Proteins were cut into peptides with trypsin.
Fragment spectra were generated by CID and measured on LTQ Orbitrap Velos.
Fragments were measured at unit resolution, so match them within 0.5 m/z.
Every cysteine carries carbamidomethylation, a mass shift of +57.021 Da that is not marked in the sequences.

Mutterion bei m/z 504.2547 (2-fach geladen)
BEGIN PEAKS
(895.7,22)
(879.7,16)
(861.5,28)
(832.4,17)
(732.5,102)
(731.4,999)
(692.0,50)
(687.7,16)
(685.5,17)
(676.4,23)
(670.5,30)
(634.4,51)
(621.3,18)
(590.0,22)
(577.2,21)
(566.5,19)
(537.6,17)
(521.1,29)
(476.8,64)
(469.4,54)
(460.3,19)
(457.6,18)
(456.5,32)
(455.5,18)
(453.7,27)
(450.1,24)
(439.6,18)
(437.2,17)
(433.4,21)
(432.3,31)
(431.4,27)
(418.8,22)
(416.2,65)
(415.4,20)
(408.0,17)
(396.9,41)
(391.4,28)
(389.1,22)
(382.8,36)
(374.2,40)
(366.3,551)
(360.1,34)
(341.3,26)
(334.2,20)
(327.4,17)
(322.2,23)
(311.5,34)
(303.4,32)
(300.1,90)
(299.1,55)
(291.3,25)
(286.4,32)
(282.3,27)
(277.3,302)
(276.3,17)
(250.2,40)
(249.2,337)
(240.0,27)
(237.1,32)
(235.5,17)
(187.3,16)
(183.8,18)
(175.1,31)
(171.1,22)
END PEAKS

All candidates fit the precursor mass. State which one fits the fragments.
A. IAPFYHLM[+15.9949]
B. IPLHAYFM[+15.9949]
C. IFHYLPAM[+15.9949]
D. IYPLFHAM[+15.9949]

Answer: D, IYPLFHAM[+15.9949]. Matched fragment ions of the b and y series: 2 for A, 0 for B, 3 for C and 7 for D.

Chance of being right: 95%
Annotation:
237.1 y2+
249.2 a2+
277.3 b2+
366.3 y6++
469.4 b4-H2O+
731.4 y6+
732.5 y6+ isotope